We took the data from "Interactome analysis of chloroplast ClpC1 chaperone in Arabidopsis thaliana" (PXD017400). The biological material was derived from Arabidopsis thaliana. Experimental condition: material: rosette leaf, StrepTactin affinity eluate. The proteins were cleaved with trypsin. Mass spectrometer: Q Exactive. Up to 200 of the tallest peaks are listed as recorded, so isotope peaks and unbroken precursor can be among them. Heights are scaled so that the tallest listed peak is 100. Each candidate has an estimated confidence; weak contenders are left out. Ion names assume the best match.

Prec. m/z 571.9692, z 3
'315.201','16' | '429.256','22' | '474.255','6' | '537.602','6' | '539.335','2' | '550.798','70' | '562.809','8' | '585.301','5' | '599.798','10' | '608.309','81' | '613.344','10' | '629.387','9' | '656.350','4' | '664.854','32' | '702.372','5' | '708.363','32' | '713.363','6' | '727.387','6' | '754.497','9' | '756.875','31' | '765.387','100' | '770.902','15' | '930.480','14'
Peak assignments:
ion	m/z
y5	629.387
y5^2+	315.201
y7^2+ +LD	429.256
y10^2+ +GAD	550.798
y11^2+ +N(deam)	608.309
y12^2+ +L	664.854
y13^2+ +S	708.363
y14^2+ +N	765.387
y6-NH3	727.387
y11-NH3^2+	599.798
y12-NH3^2+	656.350
y14-NH3^2+	756.875
Shortlist:
#1 AINSLN(deam)GADLDGRQIR | 0.90
Mods: deamidation on N6 | Elemental formula: C70H120N24O26 | Intensity explained: 83% | Cleavages seen: 7 of 15 | Observed mass: 1712.886 Da | Stretches of unproven order: A1-I2, G7-D9, L10-D11, G12-R16